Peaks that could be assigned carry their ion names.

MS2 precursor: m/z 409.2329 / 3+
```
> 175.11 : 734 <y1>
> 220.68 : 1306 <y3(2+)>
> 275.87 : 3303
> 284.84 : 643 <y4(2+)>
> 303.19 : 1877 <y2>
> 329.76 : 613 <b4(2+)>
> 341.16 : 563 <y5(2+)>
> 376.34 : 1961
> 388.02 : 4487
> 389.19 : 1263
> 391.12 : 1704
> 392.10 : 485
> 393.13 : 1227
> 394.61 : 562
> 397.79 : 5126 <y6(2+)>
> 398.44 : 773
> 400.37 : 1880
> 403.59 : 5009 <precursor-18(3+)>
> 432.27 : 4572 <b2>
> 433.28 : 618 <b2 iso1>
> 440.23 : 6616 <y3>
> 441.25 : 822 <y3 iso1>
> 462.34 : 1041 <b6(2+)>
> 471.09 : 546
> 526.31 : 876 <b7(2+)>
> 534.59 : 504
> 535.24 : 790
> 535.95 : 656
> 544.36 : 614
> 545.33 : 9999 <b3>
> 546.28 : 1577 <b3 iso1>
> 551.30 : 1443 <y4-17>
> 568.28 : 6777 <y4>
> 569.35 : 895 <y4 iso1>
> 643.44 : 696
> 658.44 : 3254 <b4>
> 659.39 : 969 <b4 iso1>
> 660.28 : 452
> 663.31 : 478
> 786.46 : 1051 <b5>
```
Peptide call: [+229.1629]-SDLIQHQR - 99%
Molecular formula: C49[13C]4H89N16[15N]O16
Calculated mass: 1224.6778 Da
Precursor mass error: -0.7 ppm
Explained intensity: 72%
Bond coverage: 6 of 7
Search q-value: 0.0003

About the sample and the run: Organism: Homo sapiens. The sample: fraction: 17. The sample was digested using trypsin. Which instrument and fragmentation? Orbitrap Fusion Lumos and CID. Fragment tolerance: 0.5 m/z.